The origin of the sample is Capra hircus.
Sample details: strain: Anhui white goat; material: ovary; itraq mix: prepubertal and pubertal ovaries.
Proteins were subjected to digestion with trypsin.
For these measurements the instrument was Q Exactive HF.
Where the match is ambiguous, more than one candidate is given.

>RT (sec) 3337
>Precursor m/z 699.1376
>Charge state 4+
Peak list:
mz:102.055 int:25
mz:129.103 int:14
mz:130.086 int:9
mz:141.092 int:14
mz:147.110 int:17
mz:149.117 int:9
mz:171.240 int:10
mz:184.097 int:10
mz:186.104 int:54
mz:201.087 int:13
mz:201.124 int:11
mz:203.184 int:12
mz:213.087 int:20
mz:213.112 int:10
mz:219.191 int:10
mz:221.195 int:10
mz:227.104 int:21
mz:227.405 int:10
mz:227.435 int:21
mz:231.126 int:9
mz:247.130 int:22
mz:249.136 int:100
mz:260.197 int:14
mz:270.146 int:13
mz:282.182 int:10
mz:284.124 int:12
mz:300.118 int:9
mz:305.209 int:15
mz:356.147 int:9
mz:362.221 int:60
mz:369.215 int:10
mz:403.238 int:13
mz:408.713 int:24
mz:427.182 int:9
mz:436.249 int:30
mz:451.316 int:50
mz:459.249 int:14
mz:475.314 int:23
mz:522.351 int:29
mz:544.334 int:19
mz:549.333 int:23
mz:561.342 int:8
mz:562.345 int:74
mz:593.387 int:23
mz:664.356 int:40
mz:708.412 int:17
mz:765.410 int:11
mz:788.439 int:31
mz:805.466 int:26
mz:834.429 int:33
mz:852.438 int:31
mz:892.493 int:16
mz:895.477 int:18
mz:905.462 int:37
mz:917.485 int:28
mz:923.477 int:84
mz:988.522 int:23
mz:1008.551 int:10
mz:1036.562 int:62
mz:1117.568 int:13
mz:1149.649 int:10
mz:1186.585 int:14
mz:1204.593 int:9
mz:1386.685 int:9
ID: (+304.21)-GLSPEEAESLSVLSVVSPDAAK(+304.21) [secure]
Modified residues: an iTRAQ 8-plex tag on the N-terminus and an iTRAQ 8-plex tag on K22
Elemental formula: C108[13C]14H205N29[15N]2O42
Monoisotopic mass: 2792.5269 Da
Precursor error: -2.0 ppm
Cleavages seen: 13 of 21
Stretches of unproven order: G1-L2, P4-E5, L10-V16
Interpreted peaks: [(562.345, "b3"), (451.316, "y1"), (788.439, "b5"), (522.351, "y2"), (917.485, "b6"), (805.466, "y5"), (102.055, "imm E"), (988.522, "b7"), (475.314, "b2"), (593.387, "y3"), (544.334, "b3-H2O"), (708.412, "y4"), (892.493, "y6"), (305.209, "tag ion"), (1186.585, "b9-H2O"), (403.238, "y5++"), (1117.568, "b8"), (284.124, "PDA internal"), (1204.593, "b9"), (1386.685, "b11-H2O"), (300.118, "SPD internal")]